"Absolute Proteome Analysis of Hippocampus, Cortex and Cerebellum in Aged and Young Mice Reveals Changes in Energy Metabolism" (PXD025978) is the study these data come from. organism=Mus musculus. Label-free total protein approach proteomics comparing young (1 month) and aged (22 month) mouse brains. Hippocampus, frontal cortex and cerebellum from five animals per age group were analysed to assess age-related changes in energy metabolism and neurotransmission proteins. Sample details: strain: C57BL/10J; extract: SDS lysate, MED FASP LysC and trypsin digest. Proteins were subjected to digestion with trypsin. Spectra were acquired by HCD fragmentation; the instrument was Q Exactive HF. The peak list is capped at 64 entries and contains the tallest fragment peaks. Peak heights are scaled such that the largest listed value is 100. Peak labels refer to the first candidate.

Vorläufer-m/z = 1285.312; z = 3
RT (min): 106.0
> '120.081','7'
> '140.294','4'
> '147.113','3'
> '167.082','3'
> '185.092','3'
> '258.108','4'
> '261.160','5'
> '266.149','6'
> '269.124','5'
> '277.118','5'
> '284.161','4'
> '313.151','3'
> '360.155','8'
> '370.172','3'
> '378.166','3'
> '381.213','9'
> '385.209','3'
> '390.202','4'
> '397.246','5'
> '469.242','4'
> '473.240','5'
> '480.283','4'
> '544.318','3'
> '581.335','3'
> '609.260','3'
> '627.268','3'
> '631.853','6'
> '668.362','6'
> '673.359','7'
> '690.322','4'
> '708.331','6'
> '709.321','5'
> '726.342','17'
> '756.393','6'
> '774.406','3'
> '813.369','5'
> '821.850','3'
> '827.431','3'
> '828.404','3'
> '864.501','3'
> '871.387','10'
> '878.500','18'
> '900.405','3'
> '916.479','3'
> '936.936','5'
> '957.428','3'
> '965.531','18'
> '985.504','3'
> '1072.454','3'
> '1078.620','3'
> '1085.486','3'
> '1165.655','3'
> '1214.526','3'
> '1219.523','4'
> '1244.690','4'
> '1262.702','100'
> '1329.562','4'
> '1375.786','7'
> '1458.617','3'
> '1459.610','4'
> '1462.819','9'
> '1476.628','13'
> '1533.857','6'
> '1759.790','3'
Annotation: 147.113 [y1 +K] | 381.213 [y3 +SF] | 480.283 [y4 +V] | 581.335 [y5 +T] | 668.362 [y6 +S] | 878.500 [y8 +PL] | 965.531 [y9 +S] | 1078.620 [y10 +L] | 1165.655 [y11 +S] | 1262.702 [y12 +P] | 631.853 [y12(2+)] | 1375.786 [y13 +L] | 1462.819 [y14 +S] | 1533.857 [y15 +A] | 258.108 [b2 +EQ] | 627.268 [b6] | 726.342 [b7 +V] | 813.369 [b8 +S] | 900.405 [b9 +S] | 957.428 [b10 +G] | 1085.486 [b11 +Q] | 1214.526 [b12 +E] | 1329.562 [b13 +D] | 1476.628 [b14 +F] | 1759.790 [b17 +PSV] | 1244.690 [y12-H2O] | 609.260 [b6-H2O] | 708.331 [b7-H2O] | 709.321 [b7-NH3] | 1458.617 [b14-H2O] | 1459.610 [b14-NH3] | 167.082 [int(PS-H2O)] | 185.092 [int(PS)] | 261.160 [int(LF)] | 266.149 [int(PSV-H2O)] | 269.124 [int(PGN)] | 277.118 [int(FE)] | 284.161 [int(PSV)] | 360.155 [int(DFP)] | 370.172 [int(PGNT)] | 378.166 [int(FET)] | 385.209 [int(SLPS)] | 390.202 [int(LFE)] | 397.246 [int(PSVL)] | 469.242 [int(PGNTV)] | 673.359 [int(PSVLFE)] | 120.081 [F immonium]
Match: EQPGNTVSSGQEDFPSVLFETAASLPSLSPLSTVSFK (confident)
Modified residues: none
Monoisotopic mass: 3852.8945 Da
Intensity explained: 84%
Bond coverage: 24 of 36
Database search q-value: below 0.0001
Protein match: Reticulon-4 (Rtn4, Q99P72)
Protein positions: 195-231
Order not fixed by the main ion series: E1-Q2, P3-T6, P15-V17, L18-A22, P30-L31, S35-F36